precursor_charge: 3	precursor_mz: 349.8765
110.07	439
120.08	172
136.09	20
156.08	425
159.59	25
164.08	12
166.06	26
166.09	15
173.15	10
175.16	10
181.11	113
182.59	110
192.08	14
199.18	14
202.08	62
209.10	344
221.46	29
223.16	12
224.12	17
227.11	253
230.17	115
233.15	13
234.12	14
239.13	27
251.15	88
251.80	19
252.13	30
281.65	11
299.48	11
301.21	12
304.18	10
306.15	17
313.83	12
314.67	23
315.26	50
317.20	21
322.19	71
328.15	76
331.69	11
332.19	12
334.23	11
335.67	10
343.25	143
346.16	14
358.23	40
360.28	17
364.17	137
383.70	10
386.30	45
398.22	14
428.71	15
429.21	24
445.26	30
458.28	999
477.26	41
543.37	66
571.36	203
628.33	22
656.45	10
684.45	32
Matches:
1. (+229.16)-LDLLHAH | 99%
Chemical formula: C45[13C]4H79N12[15N]O12; Measured neutral mass: 1046.608 Da; Peptide ends: one end was not made by the enzyme; Residues whose order the peaks leave open: none
Annotation:
  156.08 y1+ +H
  227.11 y2+ +A
  364.17 y3+ +H
  182.59 y3++
  477.26 y4+ +L
  239.13 y4++
  343.25 b1+ +(+229.16)-L
  458.28 b2+ +D
  571.36 b3+ +L
  684.45 b4+ +L
  209.10 y2-H2O+
  346.16 y3-H2O+
  315.26 a1+
  543.37 a3+
  656.45 a4+
  223.16 int. LH-CO
  251.15 int. LH
  322.19 int. LHA
  110.07 Imm-H
  230.17 intact tag

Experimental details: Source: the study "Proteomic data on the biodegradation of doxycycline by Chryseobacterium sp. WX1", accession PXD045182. The sample was prepared from Chryseobacterium sp. P567. Proteins were digested with trypsin. Mass spectrometer Orbitrap Exploris 480, fragmentation HCD.